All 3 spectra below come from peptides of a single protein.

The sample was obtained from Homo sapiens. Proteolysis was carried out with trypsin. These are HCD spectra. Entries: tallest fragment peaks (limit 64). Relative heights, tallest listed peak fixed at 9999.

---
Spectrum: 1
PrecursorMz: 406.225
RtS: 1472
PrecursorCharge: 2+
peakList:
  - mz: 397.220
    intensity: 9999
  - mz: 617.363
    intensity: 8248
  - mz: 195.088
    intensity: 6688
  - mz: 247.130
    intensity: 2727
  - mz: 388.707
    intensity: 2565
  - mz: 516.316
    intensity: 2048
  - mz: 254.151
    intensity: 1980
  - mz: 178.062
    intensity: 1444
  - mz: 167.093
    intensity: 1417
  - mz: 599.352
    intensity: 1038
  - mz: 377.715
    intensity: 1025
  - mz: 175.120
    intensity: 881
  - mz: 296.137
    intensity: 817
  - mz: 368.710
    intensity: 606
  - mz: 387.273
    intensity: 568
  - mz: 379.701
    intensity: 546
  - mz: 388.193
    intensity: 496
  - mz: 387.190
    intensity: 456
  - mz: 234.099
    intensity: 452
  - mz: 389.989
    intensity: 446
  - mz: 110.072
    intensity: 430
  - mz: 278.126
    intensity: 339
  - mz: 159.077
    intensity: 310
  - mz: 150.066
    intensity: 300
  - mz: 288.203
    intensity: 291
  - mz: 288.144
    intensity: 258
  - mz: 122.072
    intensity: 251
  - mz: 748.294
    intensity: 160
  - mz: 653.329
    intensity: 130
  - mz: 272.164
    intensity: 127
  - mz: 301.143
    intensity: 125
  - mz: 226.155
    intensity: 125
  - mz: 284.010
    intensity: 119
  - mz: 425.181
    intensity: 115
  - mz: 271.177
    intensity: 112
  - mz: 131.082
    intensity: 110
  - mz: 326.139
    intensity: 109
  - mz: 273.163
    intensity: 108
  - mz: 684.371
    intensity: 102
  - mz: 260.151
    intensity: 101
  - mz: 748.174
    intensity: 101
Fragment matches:
| m/z | ion |
|---|---|
| 175.120 | y_1 |
| 288.203 | y_2 |
| 387.273 | y_3 |
| 516.316 | y_4 |
| 617.363 | y_5 |
| 377.715 | y_6^2+ |
| 195.088 | b_2 |
| 296.137 | b_3 |
| 425.181 | b_4 |
| 271.177 | y_2-NH3 |
| 599.352 | y_5-H2O |
| 368.710 | y_6-H2O^2+ |
| 278.126 | b_3-H2O |
| 167.093 | a_2 |
| 397.220 | precursor-H2O^2+ |
| 110.072 | imm(H) |
Candidate sequences:
1) GHTEVLR (prob. 99%)

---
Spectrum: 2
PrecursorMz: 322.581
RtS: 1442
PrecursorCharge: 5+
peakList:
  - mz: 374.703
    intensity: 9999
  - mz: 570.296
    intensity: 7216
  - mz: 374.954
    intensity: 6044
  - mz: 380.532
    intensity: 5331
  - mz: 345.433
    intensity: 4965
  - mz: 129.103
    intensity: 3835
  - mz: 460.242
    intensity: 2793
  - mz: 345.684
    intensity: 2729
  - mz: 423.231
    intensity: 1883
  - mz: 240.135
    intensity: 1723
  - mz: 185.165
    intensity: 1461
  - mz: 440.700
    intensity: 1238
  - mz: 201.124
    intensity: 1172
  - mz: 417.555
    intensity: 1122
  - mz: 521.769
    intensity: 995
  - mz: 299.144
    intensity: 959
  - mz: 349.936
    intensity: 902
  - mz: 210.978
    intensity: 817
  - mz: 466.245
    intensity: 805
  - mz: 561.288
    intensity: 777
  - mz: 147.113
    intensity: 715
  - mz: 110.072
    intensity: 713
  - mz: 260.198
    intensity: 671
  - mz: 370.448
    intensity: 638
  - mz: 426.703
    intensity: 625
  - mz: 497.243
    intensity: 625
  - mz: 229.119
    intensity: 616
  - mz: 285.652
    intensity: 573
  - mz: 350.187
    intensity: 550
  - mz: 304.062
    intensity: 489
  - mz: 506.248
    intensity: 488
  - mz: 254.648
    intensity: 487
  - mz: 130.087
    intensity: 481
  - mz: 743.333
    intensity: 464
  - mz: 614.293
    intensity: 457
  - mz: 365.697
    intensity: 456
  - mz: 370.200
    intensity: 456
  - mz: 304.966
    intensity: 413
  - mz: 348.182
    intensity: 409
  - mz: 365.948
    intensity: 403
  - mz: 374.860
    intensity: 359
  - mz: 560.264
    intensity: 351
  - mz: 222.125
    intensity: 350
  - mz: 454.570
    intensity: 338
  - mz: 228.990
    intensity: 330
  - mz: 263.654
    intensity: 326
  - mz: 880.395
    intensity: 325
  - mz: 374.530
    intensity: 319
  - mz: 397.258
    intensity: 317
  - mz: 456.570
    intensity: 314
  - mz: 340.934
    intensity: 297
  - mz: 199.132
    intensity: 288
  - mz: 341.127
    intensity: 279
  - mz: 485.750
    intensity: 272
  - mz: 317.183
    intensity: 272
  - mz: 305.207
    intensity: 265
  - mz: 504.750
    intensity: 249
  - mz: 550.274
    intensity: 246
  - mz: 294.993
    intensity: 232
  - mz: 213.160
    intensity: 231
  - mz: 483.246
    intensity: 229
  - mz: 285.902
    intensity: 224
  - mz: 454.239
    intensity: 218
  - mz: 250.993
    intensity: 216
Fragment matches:
| m/z | ion |
|---|---|
| 147.113 | y_1 |
| 260.198 | y_2 |
| 397.258 | y_3 |
| 199.132 | y_3^2+ |
| 263.654 | y_4^2+ |
| 521.769 | y_9^2+ |
| 348.182 | y_9^3+ |
| 570.296 | y_10^2+ |
| 380.532 | y_10^3+ |
| 423.231 | y_11^3+ |
| 466.245 | y_12^3+ |
| 213.160 | b_2 |
| 129.103 | y_1-H2O |
| 130.087 | y_1-NH3 |
| 254.648 | y_4-H2O^2+ |
| 561.288 | y_10-H2O^2+ |
| 185.165 | a_2 |
| 614.293 | internal PSRGSE |
| 110.072 | imm(H) |
Candidate sequences:
1) LVEKPSRGSEEHLK (prob. 99%)

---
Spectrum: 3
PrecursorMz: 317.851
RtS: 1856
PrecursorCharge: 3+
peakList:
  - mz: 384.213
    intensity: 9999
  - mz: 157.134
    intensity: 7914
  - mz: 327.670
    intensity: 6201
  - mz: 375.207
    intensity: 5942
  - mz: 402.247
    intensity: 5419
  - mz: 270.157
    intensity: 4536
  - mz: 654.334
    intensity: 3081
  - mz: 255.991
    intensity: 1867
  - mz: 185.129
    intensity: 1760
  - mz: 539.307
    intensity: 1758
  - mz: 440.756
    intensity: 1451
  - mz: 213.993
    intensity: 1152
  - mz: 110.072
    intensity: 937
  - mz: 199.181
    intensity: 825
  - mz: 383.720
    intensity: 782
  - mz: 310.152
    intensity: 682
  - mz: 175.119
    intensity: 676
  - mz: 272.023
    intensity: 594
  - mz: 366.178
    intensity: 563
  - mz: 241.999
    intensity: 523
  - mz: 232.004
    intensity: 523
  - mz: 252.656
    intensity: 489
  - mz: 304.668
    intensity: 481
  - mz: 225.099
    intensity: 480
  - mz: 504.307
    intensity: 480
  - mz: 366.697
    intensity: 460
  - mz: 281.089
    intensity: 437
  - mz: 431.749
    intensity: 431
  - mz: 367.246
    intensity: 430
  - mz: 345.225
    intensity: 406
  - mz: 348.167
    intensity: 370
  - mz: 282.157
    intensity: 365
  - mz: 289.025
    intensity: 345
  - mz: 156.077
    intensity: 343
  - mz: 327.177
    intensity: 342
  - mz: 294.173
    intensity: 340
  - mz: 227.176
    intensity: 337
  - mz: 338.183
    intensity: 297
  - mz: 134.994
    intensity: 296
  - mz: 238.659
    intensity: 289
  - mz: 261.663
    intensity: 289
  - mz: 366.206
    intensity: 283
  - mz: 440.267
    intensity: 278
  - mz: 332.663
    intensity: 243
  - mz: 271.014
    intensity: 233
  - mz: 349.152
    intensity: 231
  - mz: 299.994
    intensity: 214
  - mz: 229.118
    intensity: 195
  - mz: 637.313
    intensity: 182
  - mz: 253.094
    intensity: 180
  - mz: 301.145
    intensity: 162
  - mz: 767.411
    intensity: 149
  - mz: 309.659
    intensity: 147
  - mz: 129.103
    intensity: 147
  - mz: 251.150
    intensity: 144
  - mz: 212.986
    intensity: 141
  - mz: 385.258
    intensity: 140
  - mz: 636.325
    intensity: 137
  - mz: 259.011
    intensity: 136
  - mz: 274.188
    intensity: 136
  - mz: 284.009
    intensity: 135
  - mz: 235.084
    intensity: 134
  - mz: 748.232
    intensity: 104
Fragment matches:
| m/z | ion |
|---|---|
| 175.119 | y_1 |
| 274.188 | y_2 |
| 345.225 | y_3 |
| 402.247 | y_4 |
| 539.307 | y_5 |
| 270.157 | y_5^2+ |
| 654.334 | y_6 |
| 327.670 | y_6^2+ |
| 767.411 | y_7 |
| 384.213 | y_7^2+ |
| 440.756 | y_8^2+ |
| 294.173 | y_8^3+ |
| 185.129 | b_2 |
| 637.313 | y_6-NH3 |
| 157.134 | a_2 |
| 199.181 | internal LL-CO |
| 225.099 | internal N(deam)H-CO |
| 227.176 | internal LL |
| 229.118 | internal LN(deam) |
| 253.094 | internal N(deam)H |
| 366.178 | internal LN(deam)H |
| 110.072 | imm(H) |
Candidate sequences:
1) ALLN(deam)HGAVR (prob. 99%)

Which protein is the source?
Ankyrin repeat and SOCS box protein 10 (ASB10, Q8WXI3).

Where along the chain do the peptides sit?
LVEKPSRGSEEHLK (27-40), GHTEVLR (127-133), ALLNHGAVR (352-360).

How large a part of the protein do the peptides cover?
They account for 30 of the protein's 467 residues (6%).